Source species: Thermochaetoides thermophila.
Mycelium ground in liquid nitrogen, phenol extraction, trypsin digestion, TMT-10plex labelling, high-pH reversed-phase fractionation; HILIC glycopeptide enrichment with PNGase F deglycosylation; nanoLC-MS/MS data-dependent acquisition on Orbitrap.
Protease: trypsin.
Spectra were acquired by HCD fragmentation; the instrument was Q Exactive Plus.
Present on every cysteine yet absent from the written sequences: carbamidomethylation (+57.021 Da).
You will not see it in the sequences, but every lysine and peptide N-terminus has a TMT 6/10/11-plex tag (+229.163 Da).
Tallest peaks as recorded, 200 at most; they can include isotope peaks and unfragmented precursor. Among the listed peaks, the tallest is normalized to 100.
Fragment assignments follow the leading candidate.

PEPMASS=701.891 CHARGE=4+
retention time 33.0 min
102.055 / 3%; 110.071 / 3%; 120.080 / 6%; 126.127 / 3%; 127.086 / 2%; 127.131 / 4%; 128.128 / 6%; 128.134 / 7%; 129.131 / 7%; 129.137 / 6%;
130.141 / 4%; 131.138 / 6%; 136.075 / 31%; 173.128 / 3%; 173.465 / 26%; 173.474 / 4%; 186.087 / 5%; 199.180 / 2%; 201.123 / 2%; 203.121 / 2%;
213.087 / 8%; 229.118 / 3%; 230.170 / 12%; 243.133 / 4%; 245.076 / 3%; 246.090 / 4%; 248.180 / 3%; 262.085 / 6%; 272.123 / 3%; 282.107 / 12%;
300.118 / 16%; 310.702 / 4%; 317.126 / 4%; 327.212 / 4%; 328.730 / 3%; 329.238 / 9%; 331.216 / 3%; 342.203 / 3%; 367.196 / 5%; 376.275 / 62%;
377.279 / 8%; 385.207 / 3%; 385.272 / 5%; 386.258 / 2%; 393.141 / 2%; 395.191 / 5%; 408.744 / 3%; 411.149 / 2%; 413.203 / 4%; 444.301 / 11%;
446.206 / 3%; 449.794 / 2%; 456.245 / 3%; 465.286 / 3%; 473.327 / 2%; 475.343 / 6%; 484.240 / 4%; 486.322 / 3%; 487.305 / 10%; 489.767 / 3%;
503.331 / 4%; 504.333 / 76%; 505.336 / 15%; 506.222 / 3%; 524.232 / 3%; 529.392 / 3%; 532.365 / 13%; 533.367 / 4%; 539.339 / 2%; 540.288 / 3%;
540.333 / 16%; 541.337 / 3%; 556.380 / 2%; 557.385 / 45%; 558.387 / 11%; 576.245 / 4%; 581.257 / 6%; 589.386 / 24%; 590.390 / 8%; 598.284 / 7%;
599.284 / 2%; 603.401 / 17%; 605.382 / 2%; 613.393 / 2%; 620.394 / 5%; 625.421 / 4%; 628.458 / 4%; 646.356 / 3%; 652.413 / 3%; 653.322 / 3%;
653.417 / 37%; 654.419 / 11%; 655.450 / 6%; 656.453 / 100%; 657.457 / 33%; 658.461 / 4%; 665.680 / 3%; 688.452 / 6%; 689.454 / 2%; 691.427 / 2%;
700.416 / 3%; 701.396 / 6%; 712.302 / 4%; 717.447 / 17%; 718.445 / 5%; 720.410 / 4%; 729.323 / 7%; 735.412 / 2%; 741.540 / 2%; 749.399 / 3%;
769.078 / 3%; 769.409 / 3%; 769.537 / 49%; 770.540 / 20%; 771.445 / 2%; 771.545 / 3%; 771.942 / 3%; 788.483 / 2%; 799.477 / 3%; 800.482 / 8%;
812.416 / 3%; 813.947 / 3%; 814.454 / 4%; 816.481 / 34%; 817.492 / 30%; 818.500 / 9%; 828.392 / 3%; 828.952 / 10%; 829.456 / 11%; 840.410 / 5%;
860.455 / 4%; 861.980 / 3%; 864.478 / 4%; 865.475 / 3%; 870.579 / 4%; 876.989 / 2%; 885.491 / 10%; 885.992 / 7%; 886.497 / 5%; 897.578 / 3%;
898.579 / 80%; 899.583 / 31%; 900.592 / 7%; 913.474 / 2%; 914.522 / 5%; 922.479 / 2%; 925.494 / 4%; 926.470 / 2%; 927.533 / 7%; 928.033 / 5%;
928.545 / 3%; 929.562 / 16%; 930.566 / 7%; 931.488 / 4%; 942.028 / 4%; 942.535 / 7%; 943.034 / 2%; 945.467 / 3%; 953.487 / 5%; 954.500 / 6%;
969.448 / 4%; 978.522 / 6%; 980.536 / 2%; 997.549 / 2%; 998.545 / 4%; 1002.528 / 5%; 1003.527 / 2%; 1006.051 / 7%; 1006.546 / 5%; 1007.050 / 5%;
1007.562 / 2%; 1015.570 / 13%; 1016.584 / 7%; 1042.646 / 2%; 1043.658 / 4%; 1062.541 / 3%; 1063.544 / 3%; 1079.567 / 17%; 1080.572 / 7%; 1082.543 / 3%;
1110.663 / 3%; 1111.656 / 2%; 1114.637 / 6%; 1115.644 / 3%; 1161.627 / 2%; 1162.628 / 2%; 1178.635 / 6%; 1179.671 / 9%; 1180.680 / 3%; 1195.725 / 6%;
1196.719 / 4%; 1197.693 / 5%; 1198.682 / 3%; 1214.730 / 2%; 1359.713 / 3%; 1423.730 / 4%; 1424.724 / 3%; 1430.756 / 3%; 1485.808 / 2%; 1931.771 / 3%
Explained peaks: y1 = 376.28 | y2 = 504.33 | y3 = 603.40 | y4 = 717.45 | y5 = 864.48 | y6 = 978.52 | y6++ = 489.77 | y7 = 1079.57 | y7++ = 540.29 | y8 = 1178.64 | y10 = 1423.73 | b1 = 331.22 | b2 = 444.30 | b3 = 557.39 | b4 = 656.45 | b5 = 769.54 | b6 = 898.58 | b8 = 1110.66 | b9 = 1197.69 | y2-H2O = 486.32 | y2-NH3 = 487.31 | y5-CH4SO = 800.48 | y6-CH4SO = 914.52 | y7-CH4SO = 1015.57 | y7-NH3 = 1062.54 | y8-CH4SO = 1114.64 | y11-CH4SO = 1430.76 | y15-NH3++ = 945.47 | b9-H2O = 1179.67 | a3 = 529.39 | a4 = 628.46 | a5 = 741.54 | a6 = 870.58 | int. SL-CO = 173.13 | int. AN = 186.09 | int. SL = 201.12 | int. PD = 213.09 | int. IE = 243.13 | int. NM = 246.09 | int. NM[Oxidation] = 262.09 | int. PDS-H2O = 282.11 | int. PDS = 300.12 | int. ANM = 317.13 | int. VIE = 342.20 | int. PDSL = 413.20 | int. NMVT = 446.21 | int. PDSLA = 484.24 | int. PDSLAN = 598.28 | E immonium = 102.06 | cleaved tag = 230.17 | tag reporter = 126.13 | tag reporter = 127.13 | tag reporter = 128.13 | tag reporter = 128.13 | tag reporter = 129.13 | tag reporter = 129.14 | tag reporter = 130.14 | tag reporter = 131.14 | y1 M+1 = 377.28 | y2 M+1 = 505.34 | b3 M+1 = 558.39 | int. PDSLAN M+1 = 599.28 | b4 M+1 = 657.46 | b4 M+2 = 658.46 | y4 M+1 = 718.45 | b5 M+1 = 770.54 | b5 M+2 = 771.55 | y5 M+1 = 865.48 | b6 M+1 = 899.58 | b6 M+2 = 900.59 | y7-NH3 M+1 = 1063.54 | y7 M+1 = 1080.57 | y8-CH4SO M+1 = 1115.64 | b9-H2O M+1 = 1180.68 | y10 M+1 = 1424.72
Putative peptide: TILVIEPDSLANMVTNM[Oxidation]NVQK, probability 90%
Modifications: oxidation on M17
Formula: C116[13C]8H212N28[15N]2O38S2
Calculated mass: 2803.5229 Da